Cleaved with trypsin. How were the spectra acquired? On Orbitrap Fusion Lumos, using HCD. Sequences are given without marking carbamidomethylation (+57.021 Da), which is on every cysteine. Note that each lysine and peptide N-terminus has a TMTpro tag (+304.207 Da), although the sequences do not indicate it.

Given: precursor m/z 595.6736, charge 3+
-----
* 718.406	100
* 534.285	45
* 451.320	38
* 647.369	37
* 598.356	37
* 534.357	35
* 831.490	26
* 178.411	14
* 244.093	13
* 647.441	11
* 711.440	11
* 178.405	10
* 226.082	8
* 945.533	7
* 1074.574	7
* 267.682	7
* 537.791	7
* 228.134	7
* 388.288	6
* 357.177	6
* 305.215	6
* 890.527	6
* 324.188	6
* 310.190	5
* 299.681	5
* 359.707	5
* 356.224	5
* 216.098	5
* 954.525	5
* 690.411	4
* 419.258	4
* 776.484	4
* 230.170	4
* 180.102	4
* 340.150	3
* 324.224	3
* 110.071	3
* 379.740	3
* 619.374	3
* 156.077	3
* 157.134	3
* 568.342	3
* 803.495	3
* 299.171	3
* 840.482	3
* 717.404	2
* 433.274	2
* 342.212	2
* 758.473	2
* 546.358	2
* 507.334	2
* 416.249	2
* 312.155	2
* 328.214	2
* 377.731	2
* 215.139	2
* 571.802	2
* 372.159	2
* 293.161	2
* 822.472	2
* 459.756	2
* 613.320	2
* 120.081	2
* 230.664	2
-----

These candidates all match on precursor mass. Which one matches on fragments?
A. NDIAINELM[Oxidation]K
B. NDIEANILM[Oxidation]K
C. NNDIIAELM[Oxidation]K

Result: A, NDIAINELM[Oxidation]K. Compare the matched b and y ions: 14 for A, 9 for B and 9 for C.

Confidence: 0.99
Fragment annotation: y1 (451.320), y2 (598.356), y2++ (299.681), y3 (711.440), y3++ (356.224), y4 (840.482), y5 (954.525), b1 (419.258), b2 (534.285), b3 (647.369), b4 (718.406), b5 (831.490), b6 (945.533), b7 (1074.574), y2-CH4SO (534.357), y2-CH4SO++ (267.682), y3-CH4SO (647.441), y3-CH4SO++ (324.224), y4-CH4SO (776.484), y4-H2O (822.472), y5-CH4SO (890.527), a3 (619.374), a4 (690.411), a5 (803.495), int. NE-CO (216.098), int. NE-H2O (226.082), int. IN (228.134), int. NE (244.093), int. AIN (299.171), int. INE (357.177), intact tag (305.215)